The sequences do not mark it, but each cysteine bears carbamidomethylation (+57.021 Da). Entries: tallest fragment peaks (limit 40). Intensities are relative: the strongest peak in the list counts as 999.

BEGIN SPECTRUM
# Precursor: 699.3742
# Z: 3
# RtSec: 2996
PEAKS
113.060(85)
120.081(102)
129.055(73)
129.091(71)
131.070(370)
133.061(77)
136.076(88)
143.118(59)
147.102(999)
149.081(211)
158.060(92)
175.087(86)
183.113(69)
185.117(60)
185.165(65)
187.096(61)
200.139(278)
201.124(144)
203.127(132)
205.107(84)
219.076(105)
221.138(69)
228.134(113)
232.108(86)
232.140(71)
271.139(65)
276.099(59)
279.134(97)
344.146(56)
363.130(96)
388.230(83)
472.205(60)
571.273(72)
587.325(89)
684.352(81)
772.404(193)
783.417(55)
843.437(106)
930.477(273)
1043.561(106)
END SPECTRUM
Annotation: {"a2": 200.139, "b2": 228.134, "y2": 232.140, "VGN internal": 271.139, "DEV internal": 344.146, "y4": 388.230, "b4": 472.205, "b5": 571.273, "y6": 587.325, "b6": 684.352, "y8": 772.404, "b7": 783.417, "y9": 843.437, "y10": 930.477, "y11": 1043.561}
Match: NIDEVIVGNVLSAGQAQGVGR
Match probability: 0.99
Modifications: none
Molecular formula: C88H150N28O31
Calculated mass: 2095.1022 Da
Mass error: -0.7 ppm
Share of listed intensity explained: 33%
Cleavages seen: 12 of 20
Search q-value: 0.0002
Precursor neutral mass: 2095.101 Da
Peptide ends: one end was not made by the enzyme

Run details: For digestion, trypsin was used. Mass spectrometer: Q Exactive HF. Fragmentation method: HCD.